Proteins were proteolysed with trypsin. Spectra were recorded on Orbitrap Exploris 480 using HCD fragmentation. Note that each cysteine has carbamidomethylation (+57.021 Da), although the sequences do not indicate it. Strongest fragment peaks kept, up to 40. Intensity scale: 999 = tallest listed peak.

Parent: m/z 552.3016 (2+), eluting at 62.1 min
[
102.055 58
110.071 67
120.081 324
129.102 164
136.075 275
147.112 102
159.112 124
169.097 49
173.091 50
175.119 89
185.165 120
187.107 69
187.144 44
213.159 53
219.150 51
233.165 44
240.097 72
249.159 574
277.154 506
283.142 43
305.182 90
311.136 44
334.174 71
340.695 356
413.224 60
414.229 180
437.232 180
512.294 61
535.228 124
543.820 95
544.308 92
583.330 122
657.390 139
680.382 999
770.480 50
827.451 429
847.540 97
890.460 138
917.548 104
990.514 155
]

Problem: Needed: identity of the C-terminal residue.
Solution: Arginine [R].

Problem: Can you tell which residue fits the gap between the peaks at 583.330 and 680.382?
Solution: The observed gap, 97.052, agrees with the residue mass of proline (P), 97.053.

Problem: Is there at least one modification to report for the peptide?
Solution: Negative.

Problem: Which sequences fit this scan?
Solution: IYFPAVHTR
Estimated confidence: 0.99
Also possible: none found

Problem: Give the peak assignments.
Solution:
110.07 → Imm-H
120.08 → Imm-F
136.08 → Imm-Y
169.10 → int PA
175.12 → y1
249.16 → a2
277.15 → b2
283.14 → int YF-CO
311.14 → int YF
340.70 → y6^2
413.22 → y3
414.23 → y7^2
512.29 → y4
583.33 → y5
680.38 → y6
827.45 → y7
990.51 → y8
Likely also present: SVFIIGPDKK/2 at m/z 552.32, with y1 147.11, b2 187.11, b3 334.17, y5 544.31, y6 657.39, y7 770.48, y8 917.55